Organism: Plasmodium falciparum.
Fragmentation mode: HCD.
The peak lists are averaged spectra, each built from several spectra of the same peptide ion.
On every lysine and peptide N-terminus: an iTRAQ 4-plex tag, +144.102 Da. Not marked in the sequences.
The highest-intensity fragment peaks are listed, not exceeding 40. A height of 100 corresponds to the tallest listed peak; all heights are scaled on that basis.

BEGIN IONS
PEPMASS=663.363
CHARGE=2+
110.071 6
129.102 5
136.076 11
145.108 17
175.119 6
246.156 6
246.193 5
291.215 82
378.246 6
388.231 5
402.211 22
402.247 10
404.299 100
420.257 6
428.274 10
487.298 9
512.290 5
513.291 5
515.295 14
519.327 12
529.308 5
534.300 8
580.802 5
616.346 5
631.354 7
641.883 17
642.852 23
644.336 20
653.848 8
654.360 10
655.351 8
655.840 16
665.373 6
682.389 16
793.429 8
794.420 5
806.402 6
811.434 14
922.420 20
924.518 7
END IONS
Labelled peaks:
| m/z | ion |
|---|---|
| 291.22 | y1 |
| 404.30 | y2 |
| 519.33 | y3 |
| 682.39 | y4 |
| 811.43 | y5 |
| 924.52 | y6 |
| 402.21 | b2 |
| 515.30 | b3 |
| 644.34 | b4 |
| 922.42 | b6 |
| 793.43 | y5-H2O |
| 246.16 | a1 |
| 487.30 | a3 |
| 616.35 | a4 |
| 654.36 | parent-H2O^2+ |
| 136.08 | Y immonium |
| 145.11 | tag ion |
| 794.42 | y5-H2O isotope |
First choice: EQIEYDIK
Assignment confidence: secure
Cleavages seen: 6 of 7